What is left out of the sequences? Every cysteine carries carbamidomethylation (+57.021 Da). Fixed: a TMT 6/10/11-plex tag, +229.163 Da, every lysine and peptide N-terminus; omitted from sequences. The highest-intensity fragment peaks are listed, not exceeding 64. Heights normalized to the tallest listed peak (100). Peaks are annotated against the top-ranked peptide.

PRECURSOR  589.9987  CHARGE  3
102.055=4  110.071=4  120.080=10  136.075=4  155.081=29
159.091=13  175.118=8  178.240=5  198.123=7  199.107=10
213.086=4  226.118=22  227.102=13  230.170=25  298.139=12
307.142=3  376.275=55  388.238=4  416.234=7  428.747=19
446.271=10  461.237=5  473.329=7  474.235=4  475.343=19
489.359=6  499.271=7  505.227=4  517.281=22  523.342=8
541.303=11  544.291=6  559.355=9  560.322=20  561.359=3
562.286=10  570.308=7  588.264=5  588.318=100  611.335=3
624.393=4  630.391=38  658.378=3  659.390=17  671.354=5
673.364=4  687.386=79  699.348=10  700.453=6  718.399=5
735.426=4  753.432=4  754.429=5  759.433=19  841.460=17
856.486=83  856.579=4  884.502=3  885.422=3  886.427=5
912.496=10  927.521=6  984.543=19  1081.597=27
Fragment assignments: 175.118 y1, 446.271 y4, 559.355 y5, 630.391 y6, 759.433 y7, 856.486 y8, 428.747 y8++, 927.521 y9, 984.543 y10, 1081.597 y11, 541.303 y11++, 416.234 b2, 517.281 b3, 588.318 b4, 687.386 b5, 841.460 b7, 912.496 b8, 499.271 b3-H2O, 570.308 b4-H2O, 388.238 a2, 560.322 a4, 659.390 a5, 884.502 a8, 155.081 internal PG, 199.107 internal PE-CO, 226.118 internal PGA, 227.102 internal PE, 298.139 internal APE, 102.055 E immonium, 230.170 whole tag
Possible peptides:
1. GETAVPGAPEALSALR, probability 99%
Share of listed intensity explained: 73%
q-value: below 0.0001
Neutral mass: 1766.974 Da
Stretches of unproven order: G1-E2, S13-L15

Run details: The sample was sourced from Felis catus. Peptides were generated by digestion with trypsin. MS instrument: Orbitrap Fusion Lumos.